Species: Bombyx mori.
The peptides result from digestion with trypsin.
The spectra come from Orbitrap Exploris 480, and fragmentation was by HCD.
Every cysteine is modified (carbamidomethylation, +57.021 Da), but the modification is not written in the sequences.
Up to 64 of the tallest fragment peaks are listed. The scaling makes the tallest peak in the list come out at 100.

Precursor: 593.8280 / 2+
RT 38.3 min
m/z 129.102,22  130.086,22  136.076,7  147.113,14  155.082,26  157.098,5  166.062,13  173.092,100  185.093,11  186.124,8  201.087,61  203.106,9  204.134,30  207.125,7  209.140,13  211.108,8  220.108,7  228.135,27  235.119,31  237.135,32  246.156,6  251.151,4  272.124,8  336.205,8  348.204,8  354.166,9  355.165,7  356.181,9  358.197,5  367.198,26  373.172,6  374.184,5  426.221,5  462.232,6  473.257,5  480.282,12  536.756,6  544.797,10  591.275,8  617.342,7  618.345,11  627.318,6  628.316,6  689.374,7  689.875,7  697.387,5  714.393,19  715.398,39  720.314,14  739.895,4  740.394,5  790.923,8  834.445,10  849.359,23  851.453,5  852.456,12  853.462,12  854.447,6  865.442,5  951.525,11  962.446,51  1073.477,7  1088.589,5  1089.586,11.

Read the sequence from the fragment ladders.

Neutral mass 1185.641 Da (precursor m/z 593.8280, 2+).

Stepping through the y ions from the C-terminus, beginning from water plus a proton (19.018):
y1 147.113: +128.095 = K
y2 204.134: +57.021 = G
y3 367.198: +163.064 = Y
y4 480.282: +113.084 = L/I
y5 617.342: +137.060 = H
y6 714.393: +97.051 = P
y7 851.453: +137.060 = H
Gap from the last y ion to MH+: 335.20 = an open gap

b series | from N-terminus | start H+ (1.007):
b2 237.135: +236.128 = maybe H + V; order not shown
b3 336.205: +99.070 = V
b4 473.257: +137.052 = H

From these steps alone: [236.128]VHPHLYGK. Mass does not tell L from I, so L stands for either.

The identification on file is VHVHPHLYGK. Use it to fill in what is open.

236.128 = VH (calculated 236.127)
Total: 1185.641 Da calculated, 1185.641 Da from the precursor.

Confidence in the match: very strong, 99%
Fragment assignments: 147.11: y1 | 204.13: y2 | 367.20: y3 | 480.28: y4 | 617.34: y5 | 714.39: y6 | 851.45: y7 | 237.14: b2 | 336.21: b3 | 473.26: b4 | 129.10: y1-H2O | 130.09: y1-NH3 | 186.12: y2-H2O | 209.14: a2 | 348.20: internal-PHL | 136.08: imm(Y)